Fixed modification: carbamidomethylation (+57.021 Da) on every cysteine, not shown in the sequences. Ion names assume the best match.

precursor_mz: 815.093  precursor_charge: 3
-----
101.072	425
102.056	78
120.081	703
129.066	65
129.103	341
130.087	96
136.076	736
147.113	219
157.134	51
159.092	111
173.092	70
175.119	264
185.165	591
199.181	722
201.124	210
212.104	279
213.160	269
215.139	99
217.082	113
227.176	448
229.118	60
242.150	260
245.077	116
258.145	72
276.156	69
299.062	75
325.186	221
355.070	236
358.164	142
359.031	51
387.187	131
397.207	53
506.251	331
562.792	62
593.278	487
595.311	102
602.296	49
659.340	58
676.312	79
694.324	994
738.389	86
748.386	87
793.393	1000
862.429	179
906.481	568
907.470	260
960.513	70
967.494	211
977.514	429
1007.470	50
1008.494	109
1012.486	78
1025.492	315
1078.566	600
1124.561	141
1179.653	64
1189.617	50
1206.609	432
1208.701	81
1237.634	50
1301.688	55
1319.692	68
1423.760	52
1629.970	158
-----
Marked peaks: 147.113 = y1, 276.156 = y2, 506.251 = y4, 593.278 = y5, 694.324 = y6, 793.393 = y7, 906.481 = y8, 977.514 = y9, 1078.566 = y10, 1206.609 = y11, 1319.692 = y12, 227.176 = b2, 748.386 = b7, 862.429 = b8, 1025.492 = b9, 1124.561 = b10, 1237.634 = b11, 129.103 = y1-H2O, 130.087 = y1-NH3, 258.145 = y2-H2O, 387.187 = y3-H2O, 676.312 = y6-H2O, 1301.688 = y12-H2O, 659.340 = b6-H2O, 1007.470 = b9-H2O, 199.181 = a2, 173.092 = internal TA, 185.165 = internal VI-CO, 201.124 = internal VT, 213.160 = internal VI, 215.139 = internal LT, 217.082 = internal TD, 242.150 = internal IQ, 101.072 = Imm-Q, 102.056 = Imm-E, 120.081 = Imm-F, 136.076 = Imm-Y
Leading candidate: LLTDSFANYVIQTAIVTSTEEK [0.99]
Elemental formula: C109H175N25O38; Explained intensity: 79%; Bonds covered: 15 of 21; Protein match: Pumillo RNA binding protein PUF1 (Tb10.70.2800, Q4FKQ5); Protein's organism: Trypanosoma brucei; Residues the ladder does not order: T3-A7, T19-E20

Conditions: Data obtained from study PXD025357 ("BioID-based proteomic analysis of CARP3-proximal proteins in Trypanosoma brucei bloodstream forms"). Sample source (organism): Trypanosoma brucei. Conditions of this sample: material: cells; time: bloodstream form. Proteins were digested with trypsin. Instrument used: Q Exactive. Multiply charged fragments may be listed at their singly charged m/z, since the data were charge-deconvoluted.